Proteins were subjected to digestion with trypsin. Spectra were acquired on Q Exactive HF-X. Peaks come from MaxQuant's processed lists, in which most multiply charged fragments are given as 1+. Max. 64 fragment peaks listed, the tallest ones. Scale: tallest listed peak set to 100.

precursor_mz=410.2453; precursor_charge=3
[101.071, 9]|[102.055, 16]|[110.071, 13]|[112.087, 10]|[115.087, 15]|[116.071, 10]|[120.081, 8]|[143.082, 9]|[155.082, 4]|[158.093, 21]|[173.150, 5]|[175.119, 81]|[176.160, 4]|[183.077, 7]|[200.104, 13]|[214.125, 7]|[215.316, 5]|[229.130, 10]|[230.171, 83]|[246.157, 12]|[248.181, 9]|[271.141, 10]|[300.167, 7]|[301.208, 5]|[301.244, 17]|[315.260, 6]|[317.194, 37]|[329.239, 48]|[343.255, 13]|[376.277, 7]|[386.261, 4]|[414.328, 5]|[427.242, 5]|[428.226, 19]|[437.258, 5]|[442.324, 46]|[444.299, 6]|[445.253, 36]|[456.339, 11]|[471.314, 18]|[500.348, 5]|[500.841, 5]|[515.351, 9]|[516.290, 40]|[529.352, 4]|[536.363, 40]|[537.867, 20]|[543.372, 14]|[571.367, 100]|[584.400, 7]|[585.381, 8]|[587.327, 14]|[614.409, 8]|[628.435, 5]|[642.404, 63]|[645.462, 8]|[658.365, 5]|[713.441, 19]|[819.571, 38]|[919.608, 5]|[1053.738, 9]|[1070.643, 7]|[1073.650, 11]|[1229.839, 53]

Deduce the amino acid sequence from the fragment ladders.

The 3+ precursor at m/z 410.2453 corresponds to a neutral mass of 1227.714 Da.

y ladder, read from the C-terminal end, beginning with water plus a proton (19.018):
y1 175.119: +156.101 = R
y2 246.157: +71.038 = A
y3 317.194: +71.037 = A
y4 445.253: +128.059 = Q
y5 516.290: +71.037 = A
y6 587.327: +71.037 = A
y7 658.365: +71.038 = A
Gap between the last y ion and the whole peptide (MH+): 570.36 = an unread stretch

b series, read from the N-terminus, beginning at a proton (1.007):
b1 329.239: +328.232 = V with the terminal +229.16
b2 442.324: +113.085 = L/I
b3 571.367: +129.043 = E
b4 642.404: +71.037 = A
b5 713.441: +71.037 = A

Sequence matched: (+229.16)-VLEAAAQAAR (theoretical mass 1227.714 Da). The mass differences alone cannot distinguish L from I.

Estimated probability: 99%
Assigned peaks: y1 +R 175.119 | y2 +A 246.157 | y3 +A 317.194 | y4 +Q 445.253 | y5 +A 516.290 | y6 +A 587.327 | y7 +A 658.365 | b1 +(+229.16)-V 329.239 | b2 +L 442.324 | b3 +E 571.367 | b4 +A 642.404 | b5 +A 713.441 | y1-17 158.093 | y2-17 229.130 | y3-17 300.167 | y4-18 427.242 | y4-17 428.226 | a1 301.244 | a2 414.328 | a3 543.372 | a4 614.409 | int(AA-28) 115.087 | int(AA) 143.082 | int(AQ) 200.104 | int(AAQ) 271.141 | Imm-Q 101.071 | Imm-E 102.055 | Imm-R-17 112.087 | tag ion 230.171